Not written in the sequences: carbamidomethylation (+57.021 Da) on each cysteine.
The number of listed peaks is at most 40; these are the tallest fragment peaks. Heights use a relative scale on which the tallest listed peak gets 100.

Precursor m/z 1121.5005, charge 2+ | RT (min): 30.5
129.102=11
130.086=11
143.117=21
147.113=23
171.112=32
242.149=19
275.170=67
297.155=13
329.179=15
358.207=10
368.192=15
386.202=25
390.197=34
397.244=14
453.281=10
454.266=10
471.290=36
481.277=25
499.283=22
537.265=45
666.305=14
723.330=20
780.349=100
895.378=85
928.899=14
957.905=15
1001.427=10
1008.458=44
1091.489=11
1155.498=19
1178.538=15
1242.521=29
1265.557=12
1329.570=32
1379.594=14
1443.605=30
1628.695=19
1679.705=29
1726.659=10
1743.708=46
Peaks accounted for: 147.113 = y1, 275.170 = y3, 390.197 = y4, 537.265 = y5, 666.305 = y6, 723.330 = y7, 780.349 = y8, 895.378 = y9, 1008.458 = y10, 1155.498 = y11, 1242.521 = y12, 1329.570 = y13, 1443.605 = y14, 1628.695 = y16, 1743.708 = y17, 928.899 = y18++, 171.112 = b2, 242.149 = b3, 329.179 = b4, 386.202 = b5, 499.283 = b6, 129.102 = y1-H2O, 130.086 = y1-NH3, 1265.557 = y13-CH4SO, 1379.594 = y14-CH4SO, 1679.705 = y17-CH4SO, 1726.659 = y17-NH3, 368.192 = b5-H2O, 481.277 = b6-H2O, 143.117 = a2, 358.207 = a5, 471.290 = a6
Rank 1: GLASGLN[+0.9840]GQNSSM[+15.9949]IDGGEFDGAK - 0.98
Chemical formula: C91H144N26O38S; Bonds covered: 19 of 22; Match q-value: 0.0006; Precursor neutral mass: 2240.986 Da; Residues the ladder does not order: G1-L2, G8-Q9, G21-A22

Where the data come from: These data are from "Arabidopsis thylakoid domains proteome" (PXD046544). The sample was prepared from Arabidopsis thaliana. Experimental condition: strain: Col-0; genotype: wild type; material: thylakoid stroma lamellae fraction. Digested with trypsin. How were the spectra acquired? On Q Exactive, using HCD.